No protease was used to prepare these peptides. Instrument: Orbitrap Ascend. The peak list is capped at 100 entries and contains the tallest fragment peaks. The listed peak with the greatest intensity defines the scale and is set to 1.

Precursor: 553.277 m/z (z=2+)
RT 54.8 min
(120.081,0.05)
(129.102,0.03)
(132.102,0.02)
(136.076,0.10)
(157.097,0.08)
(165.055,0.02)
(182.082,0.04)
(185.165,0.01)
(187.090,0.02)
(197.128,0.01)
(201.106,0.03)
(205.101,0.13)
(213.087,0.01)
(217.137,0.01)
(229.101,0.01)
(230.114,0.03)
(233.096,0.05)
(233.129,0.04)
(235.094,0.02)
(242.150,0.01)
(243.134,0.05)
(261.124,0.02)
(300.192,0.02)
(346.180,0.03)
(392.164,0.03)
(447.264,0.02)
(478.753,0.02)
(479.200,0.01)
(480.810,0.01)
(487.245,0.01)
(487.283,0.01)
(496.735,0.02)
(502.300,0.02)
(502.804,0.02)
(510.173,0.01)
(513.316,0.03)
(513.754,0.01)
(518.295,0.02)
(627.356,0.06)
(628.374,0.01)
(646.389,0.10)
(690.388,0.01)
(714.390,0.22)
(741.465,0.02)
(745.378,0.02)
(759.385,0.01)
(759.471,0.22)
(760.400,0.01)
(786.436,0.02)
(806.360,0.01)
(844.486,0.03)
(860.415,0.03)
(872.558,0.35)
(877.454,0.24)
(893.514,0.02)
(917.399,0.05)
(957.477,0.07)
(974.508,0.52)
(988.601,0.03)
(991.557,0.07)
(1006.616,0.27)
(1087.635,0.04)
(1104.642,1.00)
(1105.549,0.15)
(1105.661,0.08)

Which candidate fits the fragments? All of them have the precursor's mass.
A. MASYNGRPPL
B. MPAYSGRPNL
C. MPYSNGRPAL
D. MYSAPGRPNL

Answer: C
For the b and y ions, the match counts are 2 for A, 5 for B, 11 for C and 3 for D.

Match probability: 99%
Peak identities: 974.508 y9, 877.454 y8, 714.390 y7, 1105.549 precursor, 136.076 Y immonium, 957.477 y9-NH3, 627.356 y6, 392.164 b3, 201.106 a2, 513.316 y5, 478.753 y9-H2O 2+, 132.102 y1, 300.192 y3, 479.200 b4, 229.101 b2, 806.360 b7